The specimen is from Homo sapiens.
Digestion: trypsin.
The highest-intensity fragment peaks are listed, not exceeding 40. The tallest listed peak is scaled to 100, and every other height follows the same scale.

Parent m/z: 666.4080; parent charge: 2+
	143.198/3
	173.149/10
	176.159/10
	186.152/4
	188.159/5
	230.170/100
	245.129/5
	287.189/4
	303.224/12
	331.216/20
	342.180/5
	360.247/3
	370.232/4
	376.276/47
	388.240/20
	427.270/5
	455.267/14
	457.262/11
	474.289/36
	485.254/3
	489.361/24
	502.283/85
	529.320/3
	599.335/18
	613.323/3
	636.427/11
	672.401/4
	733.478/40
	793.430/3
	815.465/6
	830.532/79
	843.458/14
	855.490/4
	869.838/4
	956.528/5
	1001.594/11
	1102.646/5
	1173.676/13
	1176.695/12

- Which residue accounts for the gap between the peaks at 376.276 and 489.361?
  The gap amounts to 113.085; the matching residue is leucine or isoleucine (L/I) at residue mass 113.084.

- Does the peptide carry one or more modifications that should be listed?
  Yes, modified as follows: a TMT 6/10/11-plex tag on the N-terminus and a TMT 6/10/11-plex tag on K8.

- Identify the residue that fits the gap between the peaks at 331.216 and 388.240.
  That is a gap of 57.024, so it matches glycine (G) (residue mass 57.021).

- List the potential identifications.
  [TMT6plex]-TGNPPFIK[TMT6plex] [99%]

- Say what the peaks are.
  * 230.170 = tag ion
* 245.129 = int(PF)
* 303.224 = a1+
* 331.216 = b1+
* 342.180 = int(PPF)
* 360.247 = a2+
* 370.232 = b2-H2O+
* 376.276 = y1+
* 388.240 = b2+
* 455.267 = int(PPFI)
* 474.289 = a3+
* 485.254 = b3-NH3+
* 489.361 = y2+
* 502.283 = b3+
* 599.335 = b4+
* 636.427 = y3+
* 733.478 = y4+
* 815.465 = a6+
* 830.532 = y5+
* 843.458 = b6+
* 956.528 = b7+
* 1001.594 = y7+

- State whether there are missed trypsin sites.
  Missed sites: 0.

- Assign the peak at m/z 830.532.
  The peak at m/z 830.532 is y5+: the last 5 residues (PPFIK), charge 1+.

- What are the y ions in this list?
  y1, y2, y3, y4, y5 and y7.